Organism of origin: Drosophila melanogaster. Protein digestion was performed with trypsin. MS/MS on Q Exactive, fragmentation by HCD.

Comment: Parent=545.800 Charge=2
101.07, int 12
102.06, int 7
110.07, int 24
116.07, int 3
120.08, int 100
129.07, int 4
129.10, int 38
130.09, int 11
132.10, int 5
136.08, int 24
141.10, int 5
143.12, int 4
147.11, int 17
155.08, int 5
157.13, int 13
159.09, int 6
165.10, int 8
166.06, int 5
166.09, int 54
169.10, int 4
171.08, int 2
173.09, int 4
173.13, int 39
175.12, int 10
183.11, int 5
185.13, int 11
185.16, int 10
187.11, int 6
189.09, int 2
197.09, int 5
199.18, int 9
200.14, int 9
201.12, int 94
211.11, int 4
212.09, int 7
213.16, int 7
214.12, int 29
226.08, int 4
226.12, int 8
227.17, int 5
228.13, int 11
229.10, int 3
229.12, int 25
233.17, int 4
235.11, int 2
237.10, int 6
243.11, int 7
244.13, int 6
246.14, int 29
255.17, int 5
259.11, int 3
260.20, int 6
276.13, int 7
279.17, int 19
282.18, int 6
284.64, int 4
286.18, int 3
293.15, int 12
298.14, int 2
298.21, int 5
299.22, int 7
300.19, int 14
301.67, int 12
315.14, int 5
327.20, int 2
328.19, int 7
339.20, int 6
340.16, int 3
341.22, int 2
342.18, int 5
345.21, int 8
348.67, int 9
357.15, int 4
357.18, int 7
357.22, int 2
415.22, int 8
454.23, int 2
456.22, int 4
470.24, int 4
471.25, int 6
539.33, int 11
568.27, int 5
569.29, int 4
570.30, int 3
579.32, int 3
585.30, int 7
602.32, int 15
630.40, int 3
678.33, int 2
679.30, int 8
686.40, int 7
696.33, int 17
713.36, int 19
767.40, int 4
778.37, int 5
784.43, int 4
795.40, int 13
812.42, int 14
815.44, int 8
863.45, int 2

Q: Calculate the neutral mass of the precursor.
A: Computed: 1089.585 Da. Method: (m/z − 1.00728) × 2.

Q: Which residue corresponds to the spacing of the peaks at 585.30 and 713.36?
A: The gap is 128.06, which matches glutamine (Q), residue mass 128.06.

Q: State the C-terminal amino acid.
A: Phenylalanine [F].

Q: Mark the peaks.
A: imm(Q) (101.07); imm(F) (120.08); y1 (166.09); b2-H2O (226.12); b2 (244.13); y2 (279.17); b5-NH3(2+) (284.64); b5(2+) (293.15); b3-H2O (339.20); internal QVL (341.22); internal LNN (342.18); b6-NH3(2+) (348.67); internal NNQ (357.15); b6(2+) (357.18); b4-NH3 (454.23); internal NNQV (456.22); internal LNNQ (470.24); b4 (471.25); b5-NH3 (568.27); b5 (585.30); b6-NH3 (696.33); b6 (713.36); a7 (784.43); b7-NH3 (795.40); b7 (812.42)

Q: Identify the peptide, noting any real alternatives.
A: DKLNNQVLF [0.99]

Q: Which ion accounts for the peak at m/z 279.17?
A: m/z 279.17 corresponds to y2, i.e. the last 2 residues (LF), charge 1+.

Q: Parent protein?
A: Small ribosomal subunit protein eS25 (RpS25, P48588), residues 41 to 49.